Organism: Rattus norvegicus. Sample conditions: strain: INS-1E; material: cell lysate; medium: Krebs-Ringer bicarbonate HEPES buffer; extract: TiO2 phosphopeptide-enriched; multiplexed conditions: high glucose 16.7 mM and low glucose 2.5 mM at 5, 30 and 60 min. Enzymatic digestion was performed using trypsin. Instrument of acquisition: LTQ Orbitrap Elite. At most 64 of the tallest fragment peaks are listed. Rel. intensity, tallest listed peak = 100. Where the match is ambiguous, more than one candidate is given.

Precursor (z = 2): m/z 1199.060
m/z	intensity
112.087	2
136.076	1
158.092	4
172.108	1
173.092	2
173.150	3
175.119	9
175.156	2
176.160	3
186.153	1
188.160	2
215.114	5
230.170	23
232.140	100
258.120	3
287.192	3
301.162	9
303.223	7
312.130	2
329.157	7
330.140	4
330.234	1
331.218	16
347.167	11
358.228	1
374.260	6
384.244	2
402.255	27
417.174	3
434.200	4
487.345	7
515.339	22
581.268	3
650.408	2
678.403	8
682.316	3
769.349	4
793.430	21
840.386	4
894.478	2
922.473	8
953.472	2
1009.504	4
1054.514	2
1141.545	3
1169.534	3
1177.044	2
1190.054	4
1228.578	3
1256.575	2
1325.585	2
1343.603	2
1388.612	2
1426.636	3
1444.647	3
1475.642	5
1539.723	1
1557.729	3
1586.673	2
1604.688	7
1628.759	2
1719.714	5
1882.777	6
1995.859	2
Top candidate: [+229.1629]-TALYDESC[+57.0215]SSTLASTFSN[+0.9840]GR - 0.99
PTMs: a TMT 6/10/11-plex tag on the N-terminus, carbamidomethylation on C8 and deamidation on N18; Molecular formula: C97[13C]4H158N25[15N]O39S; Calculated mass: 2396.1005 Da; Intensity explained: 91%; Cleavages seen: 19 of 19; Protein: Neuroendocrine convertase 2 (Pcsk2, P28841); Location: 339-358; Taxon: Rattus norvegicus; Measured neutral mass: 2396.105 Da
Ions assigned: 112.087 [imm R-17]; 136.076 [imm Y]; 158.092 [y1-17]; 175.119 [y1]; 215.114 [y2-17]; 230.170 [tag ion]; 232.140 [y2]; 303.223 [a1]; 329.157 [y3-18]; 330.140 [y3-17]; 331.218 [b1]; 347.167 [y3]; 374.260 [a2]; 384.244 [b2-18]; 402.255 [b2]; 417.174 [y4-17]; 434.200 [y4]; 487.345 [a3]; 515.339 [b3]; 581.268 [y5]; 650.408 [a4]; 678.403 [b4]; 682.316 [y6]; 769.349 [y7]; 793.430 [b5]; 840.386 [y8]; 894.478 [a6]; 922.473 [b6]; 953.472 [y9]; 1009.504 [b7]; 1054.514 [y10]; 1141.545 [y11]; 1169.534 [b8]; 1190.054 [precursor-18^2+]; 1228.578 [y12]; 1256.575 [b9]; 1325.585 [b10-18]; 1343.603 [b10]; 1388.612 [y13]; 1426.636 [b11-18]; 1444.647 [b11]; 1475.642 [y14]; 1539.723 [b12-18]; 1557.729 [b12]; 1586.673 [y15-18]; 1604.688 [y15]; 1628.759 [b13]; 1719.714 [y16]; 1882.777 [y17]; 1995.859 [y18]